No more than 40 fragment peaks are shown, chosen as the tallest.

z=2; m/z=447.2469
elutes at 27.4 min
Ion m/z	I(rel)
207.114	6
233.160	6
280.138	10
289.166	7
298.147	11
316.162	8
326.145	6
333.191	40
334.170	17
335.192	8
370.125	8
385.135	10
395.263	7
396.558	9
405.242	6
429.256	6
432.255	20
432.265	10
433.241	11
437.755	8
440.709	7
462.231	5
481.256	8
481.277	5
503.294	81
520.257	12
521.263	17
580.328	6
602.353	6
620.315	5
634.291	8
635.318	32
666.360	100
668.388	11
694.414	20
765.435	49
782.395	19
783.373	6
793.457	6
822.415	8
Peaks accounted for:
  316.162 y2-NH3
  333.191 y2
  432.265 y3
  433.241 VYAV internal
  462.231 b5
  503.294 y4
  520.257 YAVW internal
  666.360 y5
  765.435 y6
Likeliest peptide: GAVYAVWK
Estimated confidence: confident, 99%
Alternatives: -
Monoisotopic mass: 892.4807 Da | Bond coverage: 5 of 7 | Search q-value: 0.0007 | Protein: TonB dependent receptor (CCNA_03615, A0A0H3CDK2) | Species: Caulobacter vibrioides | Order not fixed by the main ion series: G1-A2, W7-K8

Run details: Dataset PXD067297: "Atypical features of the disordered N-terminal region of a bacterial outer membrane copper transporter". organism=Caulobacter vibrioides NA1000. Sample conditions: strain: NA1000; medium: PYE. The digestion used trypsin. Instrument of acquisition: timsTOF Pro.